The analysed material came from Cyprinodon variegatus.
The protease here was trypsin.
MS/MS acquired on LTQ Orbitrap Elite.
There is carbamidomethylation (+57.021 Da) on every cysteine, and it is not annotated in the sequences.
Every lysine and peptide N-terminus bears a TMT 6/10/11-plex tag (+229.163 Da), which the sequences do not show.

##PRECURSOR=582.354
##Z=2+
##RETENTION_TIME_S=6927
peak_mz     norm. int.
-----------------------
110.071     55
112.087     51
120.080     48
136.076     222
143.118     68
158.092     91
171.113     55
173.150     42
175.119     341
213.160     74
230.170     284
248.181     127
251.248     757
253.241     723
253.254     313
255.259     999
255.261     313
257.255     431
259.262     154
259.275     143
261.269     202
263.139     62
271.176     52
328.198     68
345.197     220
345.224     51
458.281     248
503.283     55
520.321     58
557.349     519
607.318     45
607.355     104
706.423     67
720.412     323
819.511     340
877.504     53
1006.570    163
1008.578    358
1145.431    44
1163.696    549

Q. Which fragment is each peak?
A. 175.119 (y1+) | 345.224 (y3+) | 607.355 (y5+) | 706.423 (y6+) | 819.511 (y7+) | 345.197 (b1+) | 458.281 (b2+) | 557.349 (b3+) | 720.412 (b4+) | 158.092 (y1-NH3+) | 271.176 (y2-NH3+) | 328.198 (y3-NH3+) | 1163.696 (precursor+) | 112.087 (immonium R-NH3) | 136.076 (immonium Y) | 230.170 (tag ion)

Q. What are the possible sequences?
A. DLVYVGLR
Confidence: confident, 99%